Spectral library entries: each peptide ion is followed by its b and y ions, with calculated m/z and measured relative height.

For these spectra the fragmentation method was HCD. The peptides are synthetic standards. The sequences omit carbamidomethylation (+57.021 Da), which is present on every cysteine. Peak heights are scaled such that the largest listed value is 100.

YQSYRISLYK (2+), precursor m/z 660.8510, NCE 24
(147.113 56) "y1"
(292.129 49) "b2"
(310.176 53) "y2"
(423.260 8) "y3"
(506.267 9) "b8^2+"
(510.292 9) "y4"
(515.290 6) "y8^2+"
(579.319 21) "y9^2+"
(898.442 21) "b7"
(942.541 8) "y7"
(1011.526 86) "b8"
(1029.573 84) "y8"
(1174.589 100) "b9"

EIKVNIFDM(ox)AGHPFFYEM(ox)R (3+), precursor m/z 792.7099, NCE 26
(175.119 21) "y1"
(243.134 7) "b2"
(322.154 23) "y2"
(470.297 47) "b4"
(503.229 37) "y7^2+"
(584.340 9) "b5"
(686.340 41) "b12^2+"
(709.305 31) "y11^2+"
(761.329 7) "y5"
(766.818 21) "y12^2+"
(840.353 59) "y13^2+"
(896.895 24) "y14^2+"
(908.397 20) "y6"
(953.916 100) "y15^2+"
(1003.450 78) "y16^2+"
(1005.450 81) "y7"
(1027.988 9) "b17^2+"
(1067.498 34) "y17^2+"

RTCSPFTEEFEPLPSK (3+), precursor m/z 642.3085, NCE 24
(147.113 13) "y1"
(234.145 7) "y2"
(253.113 2) "b4^2+"
(271.171 7) "y5^2+"
(301.639 13) "b5^2+"
(331.198 99) "y3"
(375.174 6) "b6^2+"
(409.226 8) "y7^2+"
(418.187 6) "b3"
(425.697 29) "b7^2+"
(444.282 4) "y4"
(473.748 3) "y8^2+"
(490.219 16) "b8^2+"
(505.219 34) "b4"
(538.269 2) "y9^2+"
(541.334 100) "y5"
(554.740 37) "b9^2+"
(588.793 9) "y10^2+"
(602.271 2) "b5"
(628.274 20) "b10^2+"
(670.377 37) "y6"
(692.796 17) "b11^2+"
(710.853 4) "y12^2+"
(741.322 12) "b12^2+"
(749.340 60) "b6"
(754.369 1) "y13^2+"
(797.864 7) "b13^2+"
(817.445 73) "y7"
(846.390 5) "b14^2+"
(850.388 34) "b7"
(946.488 38) "y8"
(979.430 39) "b8"
(1075.531 21) "y9"
(1108.473 40) "b9"
(1176.578 14) "y10"
(1323.647 2) "y11"
(1384.584 12) "b11"

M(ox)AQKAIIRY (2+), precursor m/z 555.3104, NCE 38
(182.081 6) "y1"
(219.080 14) "b2"
(238.120 1) "b4^2+"
(338.182 14) "y2"
(347.138 15) "b3"
(382.245 6) "y6^2+"
(446.274 3) "y7^2+"
(451.266 21) "y3"
(464.773 4) "b8^2+"
(475.233 1) "b4"
(481.793 6) "y8^2+"
(546.270 3) "b5"
(564.350 36) "y4"
(635.388 100) "y5"
(659.354 3) "b6"
(763.482 74) "y6"
(772.439 2) "b7"
(891.541 42) "y7"
(962.578 16) "y8"